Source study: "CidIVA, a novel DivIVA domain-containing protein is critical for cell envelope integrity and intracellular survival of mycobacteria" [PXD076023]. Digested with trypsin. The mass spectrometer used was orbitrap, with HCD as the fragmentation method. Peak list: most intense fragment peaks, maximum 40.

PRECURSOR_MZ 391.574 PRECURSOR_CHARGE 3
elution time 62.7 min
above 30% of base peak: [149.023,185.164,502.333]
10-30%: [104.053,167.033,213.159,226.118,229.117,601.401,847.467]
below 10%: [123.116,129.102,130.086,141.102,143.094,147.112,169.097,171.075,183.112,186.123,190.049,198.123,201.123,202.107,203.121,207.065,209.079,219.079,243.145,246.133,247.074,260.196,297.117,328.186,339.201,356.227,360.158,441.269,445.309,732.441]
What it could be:
1. LVLDMVGK[Carbamidomethyl]LK - 90%
PTMs: carbamidomethylation on K8 | Elemental formula: C53H97N13O14S | Backbone bonds with an ion: 8 of 9 | Stretches of unproven order: L1-V2
Fragment annotation: 147.112 -> y1, 260.196 -> y2, 445.309 -> y3, 502.333 -> y4, 601.401 -> y5, 732.441 -> y6, 847.467 -> y7, 213.159 -> b2, 441.269 -> b4, 129.102 -> y1-H2O, 130.086 -> y1-NH3, 185.164 -> a2, 201.123 -> LD-CO internal, 219.079 -> DM-CO internal, 229.117 -> LD internal, 243.145 -> GK[Carbamidomethyl] internal, 247.074 -> DM internal, 328.186 -> VLD internal, 356.227 -> GK[Carbamidomethyl]L internal, 360.158 -> LDM internal, 104.053 -> Imm-M